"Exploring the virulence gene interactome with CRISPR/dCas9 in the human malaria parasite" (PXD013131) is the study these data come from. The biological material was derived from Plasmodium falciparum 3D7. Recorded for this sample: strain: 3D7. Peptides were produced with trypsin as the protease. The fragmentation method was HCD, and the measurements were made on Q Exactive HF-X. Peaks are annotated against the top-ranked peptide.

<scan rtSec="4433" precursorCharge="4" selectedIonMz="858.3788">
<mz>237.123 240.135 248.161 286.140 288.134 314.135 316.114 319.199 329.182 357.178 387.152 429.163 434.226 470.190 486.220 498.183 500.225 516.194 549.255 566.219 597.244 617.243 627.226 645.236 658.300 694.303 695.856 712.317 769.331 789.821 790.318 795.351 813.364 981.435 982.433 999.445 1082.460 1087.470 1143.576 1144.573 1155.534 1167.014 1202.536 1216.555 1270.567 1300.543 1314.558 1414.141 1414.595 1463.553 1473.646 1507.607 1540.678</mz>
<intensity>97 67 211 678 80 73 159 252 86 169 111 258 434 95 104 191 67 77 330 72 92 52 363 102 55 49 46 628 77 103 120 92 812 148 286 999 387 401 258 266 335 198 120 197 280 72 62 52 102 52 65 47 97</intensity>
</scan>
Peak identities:
248.161  y2
286.140  b3
288.134  int WT
316.114  int DAE
319.199  y3
329.182  a4
357.178  b4
434.226  y4
486.220  b5
500.225  y8^2+
549.255  y5
658.300  b7
694.303  y6-18
712.317  y6
795.351  y7-18
813.364  y7
981.435  y8-18
982.433  y26^3+
999.445  y8
1087.470  y29^3+
1155.534  y10
1167.014  b22^2+
1270.567  y11
Peptide candidates:
#1 AVDAETAEKAFKQYANDNGVDGVWTYDDATK + a calcium ion in place of two protons (+37.947 Da) (site open)	90%
Protein: Immunoglobulin G-binding protein G (spg, P06654) | Protein's organism: Streptococcus sp. | Neutral mass: 3429.486 Da